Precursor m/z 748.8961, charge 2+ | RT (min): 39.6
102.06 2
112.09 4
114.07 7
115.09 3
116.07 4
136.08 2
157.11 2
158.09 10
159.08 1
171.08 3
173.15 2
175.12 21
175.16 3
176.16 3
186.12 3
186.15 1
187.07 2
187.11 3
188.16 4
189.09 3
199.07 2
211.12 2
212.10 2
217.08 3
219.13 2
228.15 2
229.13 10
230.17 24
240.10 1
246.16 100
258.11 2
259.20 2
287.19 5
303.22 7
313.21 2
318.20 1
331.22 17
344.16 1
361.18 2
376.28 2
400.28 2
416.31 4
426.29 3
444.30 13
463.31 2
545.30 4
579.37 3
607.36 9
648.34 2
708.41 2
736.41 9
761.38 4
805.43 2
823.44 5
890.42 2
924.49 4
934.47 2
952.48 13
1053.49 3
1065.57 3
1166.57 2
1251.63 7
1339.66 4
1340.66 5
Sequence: [+229.1629]-TLYESELADAR, probability 0.99
Molecular formula: C62[13C]4H106N15[15N]O23 | Mass error: +3.7 ppm | Share of listed intensity explained: 81% | Bond coverage: 10 of 10 | Order taken from the database: none
Identified fragments: imm. E = 102.06, imm. R-NH3 = 112.09, imm. Y = 136.08, y1-H2O+ = 157.11, y1-NH3+ = 158.09, int AD-CO = 159.08, y1+ = 175.12, int AD = 187.07, int ES-CO = 189.09, int ES-H2O = 199.07, int ES = 217.08, y2-H2O+ = 228.15, y2-NH3+ = 229.13, intact tag = 230.17, y2+ = 246.16, int ADA = 258.11, a1+ = 303.22, b1+ = 331.22, y3-NH3+ = 344.16, y3+ = 361.18, a2+ = 416.31, b2-H2O+ = 426.29, b2+ = 444.30, y5+ = 545.30, a3+ = 579.37, b3+ = 607.36, a4+ = 708.41, b4+ = 736.41, y7+ = 761.38, b5-H2O+ = 805.43, b5+ = 823.44, y8+ = 890.42, a6+ = 924.49, b6-H2O+ = 934.47, b6+ = 952.48, y9+ = 1053.49, b7+ = 1065.57, y10+ = 1166.57, b9+ = 1251.63

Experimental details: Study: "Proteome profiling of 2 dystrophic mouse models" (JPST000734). In terms of species, the sample is from Mus musculus. Peptides were generated by digestion with trypsin. Acquisition: HCD on Q Exactive.